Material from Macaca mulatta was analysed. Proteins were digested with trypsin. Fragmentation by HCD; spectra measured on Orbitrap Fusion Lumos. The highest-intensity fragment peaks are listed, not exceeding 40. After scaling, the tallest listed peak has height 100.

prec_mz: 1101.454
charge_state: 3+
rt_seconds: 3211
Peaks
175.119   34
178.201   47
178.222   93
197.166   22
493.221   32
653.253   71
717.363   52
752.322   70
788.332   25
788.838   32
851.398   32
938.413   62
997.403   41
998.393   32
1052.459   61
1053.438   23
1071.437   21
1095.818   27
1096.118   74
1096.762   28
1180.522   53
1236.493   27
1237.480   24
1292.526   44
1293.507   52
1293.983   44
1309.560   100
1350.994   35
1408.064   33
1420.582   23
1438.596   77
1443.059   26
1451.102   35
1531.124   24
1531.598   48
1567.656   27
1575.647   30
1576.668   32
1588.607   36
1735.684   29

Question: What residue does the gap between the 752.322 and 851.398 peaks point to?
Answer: The gap comes to 99.076. The residue that fits is valine (V), residue mass 99.068.

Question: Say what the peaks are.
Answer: 175.119 y1, 493.221 y4, 653.253 y5, 717.363 b6, 752.322 y6, 788.332 y13 2+, 788.838 y13 2+ isotope, 851.398 y7, 938.413 y8, 997.403 b16 2+, 1052.459 y9, 1180.522 y10, 1236.493 y20 2+, 1292.526 b11, 1293.507 y21 2+, 1309.560 y11, 1350.994 y22 2+, 1420.582 b12, 1438.596 y12, 1567.656 b13, 1575.647 y13, 1735.684 y14

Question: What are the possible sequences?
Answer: KLC[+57.0215]SLDNGEC[+57.0215]DQFC[+57.0215]HEEQNSVVC[+57.0215]SC[+57.0215]AR
Chance of being right: 0.99